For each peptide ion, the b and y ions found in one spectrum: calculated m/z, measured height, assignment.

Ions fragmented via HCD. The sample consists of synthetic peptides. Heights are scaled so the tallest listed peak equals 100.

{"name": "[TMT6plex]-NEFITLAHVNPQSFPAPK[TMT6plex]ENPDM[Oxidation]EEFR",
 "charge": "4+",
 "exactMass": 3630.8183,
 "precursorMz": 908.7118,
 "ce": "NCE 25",
 "msms": [[578.322, 60.0, "b8²⁺"], [627.856, 80.0, "b9²⁺"], [684.877, 100.0, "b10²⁺"], [1018.577, 20.0, "b7"], [1132.546, 80.0, "y17²⁺"], [1189.568, 60.0, "y18²⁺"]]}

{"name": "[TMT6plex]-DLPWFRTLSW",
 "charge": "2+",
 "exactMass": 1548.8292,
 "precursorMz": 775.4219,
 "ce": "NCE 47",
 "msms": [[205.097, 8.0, "y1"], [292.129, 7.0, "y2"], [345.197, 100.0, "b1"], [458.281, 54.0, "b2"], [522.795, 3.0, "b6²⁺"], [555.334, 19.0, "b3"], [662.362, 2.0, "y5"], [741.413, 27.0, "b4"], [809.430, 5.0, "y6"], [888.482, 7.0, "b5"], [995.510, 2.0, "y7"], [1092.562, 7.0, "y8"], [1205.647, 13.0, "y9"]]}

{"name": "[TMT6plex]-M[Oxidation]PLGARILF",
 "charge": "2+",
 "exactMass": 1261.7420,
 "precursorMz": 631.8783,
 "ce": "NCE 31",
 "msms": [[166.086, 4.0, "y1"], [279.170, 7.0, "y2"], [377.206, 33.0, "b1"], [436.255, 11.0, "b6²⁺"], [443.779, 1.0, "y8²⁺"], [492.797, 5.0, "b7²⁺"], [549.339, 16.0, "b8²⁺"], [587.342, 7.0, "b3"], [644.364, 2.0, "b4"], [676.414, 7.0, "y6"], [715.401, 3.0, "b5"], [789.498, 4.0, "y7"], [886.551, 100.0, "y8"]]}

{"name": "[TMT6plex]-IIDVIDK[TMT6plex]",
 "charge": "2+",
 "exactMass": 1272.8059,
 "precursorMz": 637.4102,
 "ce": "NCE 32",
 "msms": [[343.254, 75.0, "b1"], [376.276, 100.0, "y1"], [456.338, 32.0, "b2"], [491.303, 25.0, "y2"], [571.365, 90.0, "b3"], [604.387, 29.0, "y3"], [670.434, 28.0, "b4"], [703.455, 58.0, "y4"], [783.518, 15.0, "b5"], [818.482, 31.0, "y5"], [898.545, 41.0, "b6"], [931.566, 46.0, "y6"]]}

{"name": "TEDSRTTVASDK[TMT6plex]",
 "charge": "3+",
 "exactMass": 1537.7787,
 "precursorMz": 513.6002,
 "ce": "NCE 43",
 "msms": [[231.098, 23.0, "b2"], [346.124, 6.0, "b3"], [376.276, 100.0, "y1"], [491.303, 50.0, "y2"], [578.335, 77.0, "y3"], [589.258, 6.0, "b5"], [597.338, 34.0, "y9²⁺"], [649.372, 56.0, "y4"], [654.852, 28.0, "y10²⁺"], [690.305, 9.0, "b6"], [791.353, 26.0, "b7"], [890.421, 9.0, "b8"]]}

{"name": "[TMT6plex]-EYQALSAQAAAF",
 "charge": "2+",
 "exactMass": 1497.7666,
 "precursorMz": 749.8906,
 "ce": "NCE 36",
 "msms": [[166.086, 11.0, "y1"], [237.123, 10.0, "y2"], [359.213, 4.0, "b1"], [522.276, 8.0, "b2"], [650.335, 39.0, "b3"], [721.372, 100.0, "b4"], [834.456, 62.0, "b5"], [921.488, 27.0, "b6"], [992.525, 20.0, "b7"], [1120.584, 8.0, "b8"]]}

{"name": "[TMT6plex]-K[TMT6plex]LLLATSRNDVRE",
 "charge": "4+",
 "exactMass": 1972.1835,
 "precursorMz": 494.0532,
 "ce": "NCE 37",
 "msms": [[148.060, 3.0, "y1"], [294.218, 13.0, "b1²⁺"], [304.162, 3.0, "y2"], [350.760, 16.0, "b2²⁺"], [403.230, 73.0, "y3"], [407.302, 35.0, "b3²⁺"], [447.971, 6.0, "b8³⁺"], [463.844, 28.0, "b4²⁺"], [485.985, 3.0, "b9³⁺"], [488.744, 1.0, "y8²⁺"], [499.362, 24.0, "b5²⁺"], [518.257, 4.0, "y4"], [524.328, 100.0, "b10³⁺"], [549.886, 6.0, "b6²⁺"], [557.350, 7.0, "b11³⁺"], [580.805, 4.0, "y10²⁺"], [593.402, 3.0, "b7²⁺"], [632.300, 7.0, "y5"], [637.347, 3.0, "y11²⁺"], [693.889, 3.0, "y12²⁺"]]}

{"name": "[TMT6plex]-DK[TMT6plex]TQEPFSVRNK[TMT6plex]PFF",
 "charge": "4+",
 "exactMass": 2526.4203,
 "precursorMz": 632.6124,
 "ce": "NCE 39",
 "msms": [[166.086, 5.0, "y1"], [313.155, 11.0, "y2"], [345.197, 38.0, "b1"], [351.731, 13.0, "b2²⁺"], [402.255, 14.0, "b3²⁺"], [410.207, 14.0, "y3"], [466.284, 44.0, "b4²⁺"], [519.308, 2.0, "y6²⁺"], [530.806, 100.0, "b5²⁺"], [549.647, 8.0, "b10³⁺"], [568.843, 4.0, "y7²⁺"], [579.332, 19.0, "b6²⁺"], [587.661, 2.0, "b11³⁺"], [612.359, 6.0, "y8²⁺"], [652.866, 19.0, "b7²⁺"], [685.893, 2.0, "y9²⁺"], [696.382, 13.0, "b8²⁺"], [728.417, 12.0, "y14³⁺"], [734.419, 44.0, "y10²⁺"], [745.916, 5.0, "b9²⁺"], [767.465, 12.0, "y4"], [798.940, 5.0, "y11²⁺"], [862.970, 3.0, "y12²⁺"], [880.988, 3.0, "b11²⁺"], [881.508, 9.0, "y5"], [913.494, 4.0, "y13²⁺"], [1060.604, 5.0, "b5"], [1467.831, 3.0, "y10"]]}